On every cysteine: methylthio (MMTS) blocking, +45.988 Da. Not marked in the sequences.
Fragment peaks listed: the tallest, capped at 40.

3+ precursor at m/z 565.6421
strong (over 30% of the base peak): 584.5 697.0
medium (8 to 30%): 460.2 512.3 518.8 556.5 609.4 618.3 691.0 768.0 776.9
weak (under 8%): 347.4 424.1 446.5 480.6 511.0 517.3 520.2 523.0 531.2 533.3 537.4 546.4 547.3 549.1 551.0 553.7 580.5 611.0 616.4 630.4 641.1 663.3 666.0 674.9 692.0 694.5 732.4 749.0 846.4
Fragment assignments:
460.2	b5
517.3	y5
533.3	y10++
609.4	y12-H2O++
618.3	y6 or y12++
630.4	b7
732.4	y7
768.0	y15-H2O++
776.9	y15++
Best candidate: AAFGLVAEGFNTAVVTK
Assignment confidence: very high
PTMs: none
Formula: C78H123N19O23
Calculated monoisotopic mass: 1693.9039 Da
Backbone bonds with an ion: 5 of 16
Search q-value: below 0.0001
Residues the ladder does not order: F3-L5, V6-A7, E8-F10, N11-T12, A13-K17

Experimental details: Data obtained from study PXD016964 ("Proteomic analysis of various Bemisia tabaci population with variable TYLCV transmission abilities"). The specimen is from Bemisia tabaci. Recorded for this sample: material: whole adult insects; medium: cotton seedlings. The protein sample was treated with trypsin for digestion. Measured on LTQ Orbitrap Velos. Low-resolution MS/MS; allow 0.5 m/z on fragment masses.